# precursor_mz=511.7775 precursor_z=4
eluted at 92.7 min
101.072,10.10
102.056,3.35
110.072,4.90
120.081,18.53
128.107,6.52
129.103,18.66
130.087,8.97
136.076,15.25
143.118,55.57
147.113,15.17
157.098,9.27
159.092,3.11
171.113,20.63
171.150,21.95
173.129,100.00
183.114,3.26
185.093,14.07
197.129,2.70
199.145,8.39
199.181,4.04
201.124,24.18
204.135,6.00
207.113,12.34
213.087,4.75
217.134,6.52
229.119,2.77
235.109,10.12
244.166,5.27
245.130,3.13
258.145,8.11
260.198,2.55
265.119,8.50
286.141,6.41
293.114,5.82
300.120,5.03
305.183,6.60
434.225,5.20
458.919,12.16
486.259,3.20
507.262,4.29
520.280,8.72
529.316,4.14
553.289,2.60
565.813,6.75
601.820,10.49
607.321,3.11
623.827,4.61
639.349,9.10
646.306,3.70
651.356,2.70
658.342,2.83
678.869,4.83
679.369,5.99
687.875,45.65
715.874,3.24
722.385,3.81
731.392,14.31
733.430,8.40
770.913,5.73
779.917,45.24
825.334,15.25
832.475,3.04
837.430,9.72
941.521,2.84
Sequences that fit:
* TVGIDPSPFTVRKPDETGK (very strong)
Modified residues: none; Formula: C90H146N24O30; Calculated monoisotopic mass: 2043.0637 Da; Mass error: +8.4 ppm; From protein: Polyphosphoinositide phosphatase (FIG4, Q92562); Order not shown by the fragments: T1-V2, T10-K13, P14-D15
Interpreted peaks: 173.129 -> a2, 143.118 -> internal-GI-CO, 687.875 -> y12(2+), 779.917 -> y14(2+), 201.124 -> b2, 171.113 -> internal-GI, 129.103 -> y1-H2O, 120.081 -> imm. F, 147.113 -> y1, 731.392 -> y13(2+), 185.093 -> internal-PS, 458.919 -> y12(3+), 837.430 -> y15(2+), 157.098 -> internal-VG, 639.349 -> y11(2+), 130.087 -> y1-NH3, 520.280 -> y14(3+), 258.145 -> b3, 565.813 -> y10(2+), 305.183 -> y3, 217.134 -> internal-PF-CO, 286.141 -> internal-GID, 204.135 -> y2, 679.369 -> y12-H2O(2+)+i, 770.913 -> y14-H2O(2+), 434.225 -> y4, 300.120 -> internal-DPS, 678.869 -> y12-H2O(2+), 213.087 -> internal-DP, 722.385 -> y13-H2O(2+), 646.306 -> y6, 102.056 -> imm. E, 183.114 -> b2-H2O, 486.259 -> b5, 245.130 -> internal-PF, 229.119 -> internal-ID

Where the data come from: The sample comes from Homo sapiens. Recorded for this sample: method: Q Exactive, LC-MS/MS. Enzyme: trypsin. Ions fragmented via HCD.